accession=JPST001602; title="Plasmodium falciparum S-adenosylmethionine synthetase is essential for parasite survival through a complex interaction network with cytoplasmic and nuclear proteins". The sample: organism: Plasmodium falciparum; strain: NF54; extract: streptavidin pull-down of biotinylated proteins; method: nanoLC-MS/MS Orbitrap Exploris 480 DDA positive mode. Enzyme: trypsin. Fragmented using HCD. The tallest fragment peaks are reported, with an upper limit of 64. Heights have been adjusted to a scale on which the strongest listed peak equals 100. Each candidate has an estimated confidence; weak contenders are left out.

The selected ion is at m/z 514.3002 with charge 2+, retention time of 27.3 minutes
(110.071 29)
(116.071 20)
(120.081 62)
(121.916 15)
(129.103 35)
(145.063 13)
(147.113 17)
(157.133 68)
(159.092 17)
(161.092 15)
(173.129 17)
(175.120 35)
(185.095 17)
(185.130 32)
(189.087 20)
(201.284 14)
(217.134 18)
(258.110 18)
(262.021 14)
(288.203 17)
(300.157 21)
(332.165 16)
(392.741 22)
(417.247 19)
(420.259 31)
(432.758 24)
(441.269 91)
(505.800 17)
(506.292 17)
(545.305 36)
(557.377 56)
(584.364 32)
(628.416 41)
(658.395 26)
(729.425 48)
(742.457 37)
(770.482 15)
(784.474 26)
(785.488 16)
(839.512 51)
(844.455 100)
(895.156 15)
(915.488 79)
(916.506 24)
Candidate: STPNLNIIR
Chance of being right: 99%
Mods: none; Formula: C44H78N14O14; Monoisotopic mass: 1026.5822 Da; Precursor mass error: +3.6 ppm; Share of listed intensity explained: 18%; Cleavages seen: 5 of 8; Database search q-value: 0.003
Fragment matches: a2 at 161.09 | y1 at 175.12 | b2 at 189.09 | y2 at 288.20 | y7^2 at 420.26 | y5 at 628.42 | y6 at 742.46 | y7 at 839.51